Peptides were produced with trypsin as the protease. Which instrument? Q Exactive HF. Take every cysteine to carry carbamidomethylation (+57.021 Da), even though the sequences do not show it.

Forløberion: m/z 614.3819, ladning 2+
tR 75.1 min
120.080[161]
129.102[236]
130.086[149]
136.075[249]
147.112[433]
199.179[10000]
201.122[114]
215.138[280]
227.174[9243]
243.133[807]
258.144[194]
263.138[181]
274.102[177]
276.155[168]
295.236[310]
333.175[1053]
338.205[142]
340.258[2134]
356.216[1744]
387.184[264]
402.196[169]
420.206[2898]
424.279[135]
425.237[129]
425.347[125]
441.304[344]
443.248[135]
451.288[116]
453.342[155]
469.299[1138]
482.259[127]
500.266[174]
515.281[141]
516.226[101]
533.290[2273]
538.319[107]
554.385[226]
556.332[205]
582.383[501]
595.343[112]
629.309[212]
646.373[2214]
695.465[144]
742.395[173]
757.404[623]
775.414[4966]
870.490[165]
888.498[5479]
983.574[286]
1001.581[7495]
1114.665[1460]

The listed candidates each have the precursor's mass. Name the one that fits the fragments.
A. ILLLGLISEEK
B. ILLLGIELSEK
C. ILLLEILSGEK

Select C (ILLLEILSGEK).

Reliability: 99%
Explained peaks:
199.179 a2
227.174 b2
1001.581 y9
888.498 y8
775.414 y7
420.206 y4
533.290 y5
646.373 y6
340.258 b3
356.216 internal LLE
1114.665 y10
469.299 internal LLLE
333.175 y3
243.133 internal LE
757.404 y7-H2O
582.383 b5
147.112 y1
983.574 y9-H2O
215.138 internal LE-CO
387.184 internal LSGE
129.102 y1-H2O
554.385 a5
258.144 y2-H2O
274.102 internal SGE
402.196 y4-H2O
276.155 y2
870.490 y8-H2O
453.342 b4
130.086 y1-NH3
695.465 b6
338.205 internal LLE-H2O
515.281 y5-H2O
443.248 internal EILS
425.347 a4
201.122 internal LS